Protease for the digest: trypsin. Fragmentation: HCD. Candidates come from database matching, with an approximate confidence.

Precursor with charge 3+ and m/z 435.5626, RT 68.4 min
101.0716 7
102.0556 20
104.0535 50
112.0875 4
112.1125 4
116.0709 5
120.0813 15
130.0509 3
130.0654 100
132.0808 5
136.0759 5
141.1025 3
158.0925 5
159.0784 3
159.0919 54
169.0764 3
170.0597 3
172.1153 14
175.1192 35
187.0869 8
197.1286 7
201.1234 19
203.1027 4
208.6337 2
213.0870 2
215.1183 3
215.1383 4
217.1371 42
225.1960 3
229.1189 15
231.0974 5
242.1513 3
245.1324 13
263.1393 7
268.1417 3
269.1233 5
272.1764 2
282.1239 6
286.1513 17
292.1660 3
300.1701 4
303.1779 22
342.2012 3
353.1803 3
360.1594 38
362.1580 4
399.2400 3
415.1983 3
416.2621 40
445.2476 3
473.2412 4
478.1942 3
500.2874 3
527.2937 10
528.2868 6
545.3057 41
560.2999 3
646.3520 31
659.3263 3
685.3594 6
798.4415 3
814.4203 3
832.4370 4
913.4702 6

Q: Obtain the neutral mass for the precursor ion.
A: The neutral mass is 1303.666 Da, from (m/z − 1.00728) × 3.

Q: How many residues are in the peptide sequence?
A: The peptide is 10 residues long.

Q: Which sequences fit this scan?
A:
1) MLDLWTELQR	high

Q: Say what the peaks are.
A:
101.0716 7 imm. Q
102.0556 20 imm. E
104.0535 50 imm. M
112.0875 4 imm. R-NH3
112.1125 4 ?
116.0709 5 ?
120.0813 15 ?
130.0509 3 ?
130.0654 100 ?
132.0808 5 ?
136.0759 5 ?
141.1025 3 ?
158.0925 5 y(1)-NH3
159.0784 3 ?
159.0919 54 imm. W
169.0764 3 ?
170.0597 3 ?
172.1153 14 ?
175.1192 35 y(1)
187.0869 8 ?
197.1286 7 ?
201.1234 19 internal LD-CO
203.1027 4 internal TE-CO
208.6337 2 y(3)(2+)
213.0870 2 internal TE-H2O
215.1183 3 ?
215.1383 4 ?
217.1371 42 a(2)
225.1960 3 ?
229.1189 15 internal LD
231.0974 5 internal TE
242.1513 3 internal LQ
245.1324 13 b(2)
263.1393 7 ?
268.1417 3 ?
269.1233 5 ?
272.1764 2 internal LW-CO
282.1239 6 ?
286.1513 17 y(2)-NH3
292.1660 3 ?
300.1701 4 internal LW
303.1779 22 y(2)
342.2012 3 internal LDL
353.1803 3 ?
360.1594 38 b(3)
362.1580 4 ?
399.2400 3 y(3)-NH3
415.1983 3 internal DLW
416.2621 40 y(3)
445.2476 3 a(4)
473.2412 4 b(4)
478.1942 3 ?
500.2874 3 ?
527.2937 10 y(4)-H2O
528.2868 6 ?
545.3057 41 y(4)
560.2999 3 ?
646.3520 31 y(5)
659.3263 3 b(5)
685.3594 6 ?
798.4415 3 ?
814.4203 3 y(6)-H2O
832.4370 4 y(6)
913.4702 6 ?

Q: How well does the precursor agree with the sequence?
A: The error is +5.0 ppm relative to the theoretical m/z of 435.5604.